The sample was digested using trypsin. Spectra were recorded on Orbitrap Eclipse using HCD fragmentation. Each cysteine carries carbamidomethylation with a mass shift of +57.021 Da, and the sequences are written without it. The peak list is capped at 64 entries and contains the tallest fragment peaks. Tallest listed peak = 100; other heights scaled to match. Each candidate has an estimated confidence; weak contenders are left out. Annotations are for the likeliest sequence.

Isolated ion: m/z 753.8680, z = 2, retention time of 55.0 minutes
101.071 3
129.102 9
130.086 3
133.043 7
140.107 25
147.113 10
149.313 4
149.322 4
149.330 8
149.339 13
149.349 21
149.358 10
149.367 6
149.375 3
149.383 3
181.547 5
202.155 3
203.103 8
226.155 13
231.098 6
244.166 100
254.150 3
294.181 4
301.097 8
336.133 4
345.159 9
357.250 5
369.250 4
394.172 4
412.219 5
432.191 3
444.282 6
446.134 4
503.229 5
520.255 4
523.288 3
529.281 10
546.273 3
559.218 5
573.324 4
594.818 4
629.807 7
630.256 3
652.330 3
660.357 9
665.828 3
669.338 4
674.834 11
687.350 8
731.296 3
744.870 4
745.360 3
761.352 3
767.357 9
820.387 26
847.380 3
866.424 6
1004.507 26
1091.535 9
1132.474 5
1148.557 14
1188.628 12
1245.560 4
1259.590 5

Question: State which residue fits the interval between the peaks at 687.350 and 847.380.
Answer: The separation is 160.030, consistent with cysteine (C) with carbamidomethylation at residue mass 160.031.

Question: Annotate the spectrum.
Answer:
mz,ion
244.166,y2+
820.387,y7+
1004.507,y8+
226.155,y2-H2O+
1188.628,y9+
674.834,y10++
147.113,y1+
529.281,int. CK(+56.03)K(+56.03)
129.102,y1-H2O+
660.357,y6+
345.159,int. CK(+56.03)
687.350,b5+
301.097,b3-H2O+
133.043,immonium C(cam)
444.282,y4+
357.250,y3+
503.229,b4+
1132.474,b9-H2O+
744.870,prec-H2O++
1245.560,b10-H2O+
369.250,int. K(+56.03)K(+56.03)
573.324,y5+
594.818,y9++
669.338,b5-H2O+
130.086,y1-NH3+
847.380,b6+
665.828,y10-H2O++
745.360,prec-NH3++
432.191,int. SCK(+56.03)

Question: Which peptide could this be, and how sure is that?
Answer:
* ASCK(+56.03)K(+56.03)CSESIPK: 90%

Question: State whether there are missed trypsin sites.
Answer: Missed sites: 0.

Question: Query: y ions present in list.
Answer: y1, y2, y3, y4, y5, y6, y7, y8, y9 and y10.

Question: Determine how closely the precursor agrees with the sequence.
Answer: The computed m/z is 753.8682; the error is therefore -0.2 ppm.

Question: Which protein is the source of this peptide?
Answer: Poly [ADP-ribose] polymerase 1 (PARP1, P09874, Homo sapiens), residues 19 to 30.